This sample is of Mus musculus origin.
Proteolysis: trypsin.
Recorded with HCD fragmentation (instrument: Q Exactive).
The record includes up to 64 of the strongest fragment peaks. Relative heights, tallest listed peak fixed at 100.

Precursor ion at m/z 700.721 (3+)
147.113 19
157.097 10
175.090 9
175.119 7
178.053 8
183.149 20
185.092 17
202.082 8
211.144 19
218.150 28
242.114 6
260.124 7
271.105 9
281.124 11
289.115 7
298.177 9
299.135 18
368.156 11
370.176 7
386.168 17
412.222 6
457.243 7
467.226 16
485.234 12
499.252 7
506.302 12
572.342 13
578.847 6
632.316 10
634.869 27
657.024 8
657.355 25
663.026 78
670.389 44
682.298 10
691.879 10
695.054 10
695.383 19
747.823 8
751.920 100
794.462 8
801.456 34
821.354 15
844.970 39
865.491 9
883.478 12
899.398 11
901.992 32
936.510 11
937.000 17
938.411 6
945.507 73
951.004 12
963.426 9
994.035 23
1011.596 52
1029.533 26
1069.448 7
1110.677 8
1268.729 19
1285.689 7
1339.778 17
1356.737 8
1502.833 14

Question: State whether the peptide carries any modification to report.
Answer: Negative.

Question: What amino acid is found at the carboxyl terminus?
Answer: K, lysine.

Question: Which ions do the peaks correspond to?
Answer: 147.113 y1 +K; 218.150 y2 +A; 572.342 y6; 1011.596 y10; 506.302 y10^2; 1268.729 y13 +GTV; 634.869 y13^2; 1339.778 y14 +A; 670.389 y14^2; 1502.833 y15 +Y; 751.920 y15^2; 801.456 y16^2 +V; 844.970 y17^2 +S; 901.992 y18^2 +N; 945.507 y19^2 +S; 994.035 y20^2 +P; 663.026 y20^3; 211.144 b2 +LP; 298.177 b3 +S; 412.222 b4 +N; 499.252 b5 +S; 936.510 y19-H2O^2; 937.000 y19-NH3^2; 183.149 a2; 157.097 internal PS-CO; 185.092 internal PS; 202.082 internal SN; 271.105 internal SNS-H2O; 281.124 internal PSN-H2O; 289.115 internal SNS; 299.135 internal PSN; 386.168 internal PSNS; 485.234 internal PSNSV

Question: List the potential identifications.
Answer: LPSNSVYAGTVPSRVPASVAK
Chance of being right: 99%